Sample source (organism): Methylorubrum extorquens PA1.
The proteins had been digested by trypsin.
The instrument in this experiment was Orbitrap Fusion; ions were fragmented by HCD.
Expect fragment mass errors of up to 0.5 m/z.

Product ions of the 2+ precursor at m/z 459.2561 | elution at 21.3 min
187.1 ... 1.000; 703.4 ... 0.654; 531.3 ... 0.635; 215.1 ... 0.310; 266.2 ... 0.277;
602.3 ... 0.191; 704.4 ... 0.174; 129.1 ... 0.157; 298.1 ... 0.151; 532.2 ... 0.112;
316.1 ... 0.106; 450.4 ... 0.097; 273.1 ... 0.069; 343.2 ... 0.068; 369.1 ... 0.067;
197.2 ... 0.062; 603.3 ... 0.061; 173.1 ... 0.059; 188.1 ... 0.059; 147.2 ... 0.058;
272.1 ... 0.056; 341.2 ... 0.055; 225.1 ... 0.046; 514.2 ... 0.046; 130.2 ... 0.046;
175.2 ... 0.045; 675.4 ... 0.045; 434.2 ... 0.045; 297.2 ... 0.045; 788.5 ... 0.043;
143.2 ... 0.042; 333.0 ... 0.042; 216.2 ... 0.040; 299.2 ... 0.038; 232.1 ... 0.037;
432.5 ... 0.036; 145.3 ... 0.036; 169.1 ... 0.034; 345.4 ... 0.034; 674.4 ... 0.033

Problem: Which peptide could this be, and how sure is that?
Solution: TLTAPTTGR, 99%

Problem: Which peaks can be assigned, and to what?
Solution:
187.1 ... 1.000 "a(2)"; 703.4 ... 0.654 "y(7)"; 531.3 ... 0.635 "y(5)"; 215.1 ... 0.310 "b(2)"; 266.2 ... 0.277 "y(5)^2";
602.3 ... 0.191 "y(6)"; 704.4 ... 0.174 "y(7) M+1"; 129.1 ... 0.157 "unassigned"; 298.1 ... 0.151 "b(3)-18"; 532.2 ... 0.112 "y(5) M+1";
316.1 ... 0.106 "b(3)"; 450.4 ... 0.097 "precursor-18^2"; 273.1 ... 0.069 "unassigned"; 343.2 ... 0.068 "unassigned"; 369.1 ... 0.067 "b(4)-18";
197.2 ... 0.062 "b(2)-18"; 603.3 ... 0.061 "y(6) M+1"; 173.1 ... 0.059 "unassigned"; 188.1 ... 0.059 "unassigned"; 147.2 ... 0.058 "unassigned";
272.1 ... 0.056 "unassigned"; 341.2 ... 0.055 "unassigned"; 225.1 ... 0.046 "unassigned"; 514.2 ... 0.046 "y(5)-17"; 130.2 ... 0.046 "unassigned";
175.2 ... 0.045 "y(1)"; 675.4 ... 0.045 "unassigned"; 434.2 ... 0.045 "y(4)"; 297.2 ... 0.045 "unassigned"; 788.5 ... 0.043 "unassigned";
143.2 ... 0.042 "unassigned"; 333.0 ... 0.042 "y(3)"; 216.2 ... 0.040 "unassigned"; 299.2 ... 0.038 "unassigned"; 232.1 ... 0.037 "y(2)";
432.5 ... 0.036 "unassigned"; 145.3 ... 0.036 "unassigned"; 169.1 ... 0.034 "unassigned"; 345.4 ... 0.034 "unassigned"; 674.4 ... 0.033 "unassigned"

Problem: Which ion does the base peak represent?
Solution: Peak at m/z 187.1, assigned a(2): the first 2 residues (TL), charge 1+, minus CO.

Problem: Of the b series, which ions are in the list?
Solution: b2 and b3.